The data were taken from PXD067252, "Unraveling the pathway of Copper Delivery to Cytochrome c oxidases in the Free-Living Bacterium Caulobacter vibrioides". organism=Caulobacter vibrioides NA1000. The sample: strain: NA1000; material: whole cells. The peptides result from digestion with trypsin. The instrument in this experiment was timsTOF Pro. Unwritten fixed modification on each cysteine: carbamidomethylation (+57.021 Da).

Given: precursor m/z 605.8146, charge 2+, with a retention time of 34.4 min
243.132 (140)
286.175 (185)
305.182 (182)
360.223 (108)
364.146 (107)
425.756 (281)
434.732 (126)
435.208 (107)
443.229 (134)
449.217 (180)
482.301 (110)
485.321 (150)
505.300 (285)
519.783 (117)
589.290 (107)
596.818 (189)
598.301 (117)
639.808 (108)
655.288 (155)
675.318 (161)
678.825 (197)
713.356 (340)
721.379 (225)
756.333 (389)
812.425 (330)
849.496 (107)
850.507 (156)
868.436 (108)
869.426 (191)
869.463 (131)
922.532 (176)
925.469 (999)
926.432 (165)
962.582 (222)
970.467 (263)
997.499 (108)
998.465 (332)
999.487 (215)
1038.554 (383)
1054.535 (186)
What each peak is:
y_3+ +ASK: 305.182
y_5+ +LS: 505.300
y_7+ +DT: 721.379
y_8+ +F: 868.436
y_8++: 434.732
y_9+ +G: 925.469
y_10+ +I: 1038.554
y_10++: 519.783
b_3+ +TAI: 286.175
p-H2O++: 596.818
Best match: TAIGFDTLSASK 0.90
Measured neutral mass: 1209.615 Da | Residues the ladder does not order: T1-A2, D6-T7, L8-S9, A10-K12